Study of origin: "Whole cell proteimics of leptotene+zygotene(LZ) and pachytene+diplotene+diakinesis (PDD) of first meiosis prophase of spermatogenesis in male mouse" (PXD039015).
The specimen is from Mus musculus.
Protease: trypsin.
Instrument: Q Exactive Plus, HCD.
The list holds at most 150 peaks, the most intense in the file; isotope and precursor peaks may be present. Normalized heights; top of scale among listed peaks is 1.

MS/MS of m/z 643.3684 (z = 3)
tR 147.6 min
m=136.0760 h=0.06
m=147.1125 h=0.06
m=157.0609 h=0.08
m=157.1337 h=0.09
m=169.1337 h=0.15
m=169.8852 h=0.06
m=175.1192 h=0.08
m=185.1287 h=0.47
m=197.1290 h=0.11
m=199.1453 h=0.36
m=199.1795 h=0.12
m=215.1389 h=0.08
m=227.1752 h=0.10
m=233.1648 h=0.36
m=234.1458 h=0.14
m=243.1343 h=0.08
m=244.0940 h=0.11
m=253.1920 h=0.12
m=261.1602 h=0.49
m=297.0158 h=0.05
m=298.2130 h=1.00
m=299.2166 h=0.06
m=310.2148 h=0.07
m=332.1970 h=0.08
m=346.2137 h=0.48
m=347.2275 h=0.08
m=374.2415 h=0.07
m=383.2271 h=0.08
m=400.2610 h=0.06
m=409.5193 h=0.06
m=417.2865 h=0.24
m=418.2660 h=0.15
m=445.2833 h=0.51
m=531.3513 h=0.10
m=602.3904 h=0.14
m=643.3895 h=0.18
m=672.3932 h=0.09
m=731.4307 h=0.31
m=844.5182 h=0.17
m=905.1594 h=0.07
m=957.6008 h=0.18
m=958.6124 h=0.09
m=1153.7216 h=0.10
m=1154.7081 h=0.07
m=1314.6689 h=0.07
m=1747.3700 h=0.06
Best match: SSSPTIAMPVLLEALALSK [99%]
Modifications: none
Monoisotopic mass: 1927.0700 Da
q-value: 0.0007
From protein: Anaphase-promoting complex subunit 5 (Anapc5, Q8BTZ4)
Residues: 579-597
Labelled peaks: 298.2130 [LAL internal] | 731.4307 [y7] | 957.6008 [y9] | 844.5182 [y8] | 418.2660 [y4] | 602.3904 [y6] | 234.1458 [y2] | 244.0940 [b3-H2O] | 1153.7216 [y11] | 531.3513 [y5] | 958.6124 [y9 13C] | 157.0609 [b2-H2O] | 383.2271 [PTIA internal] | 347.2275 [y3] | 310.2148 [PVL internal] | 299.2166 [LAL internal 13C] | 400.2610 [y4-H2O] | 147.1125 [y1]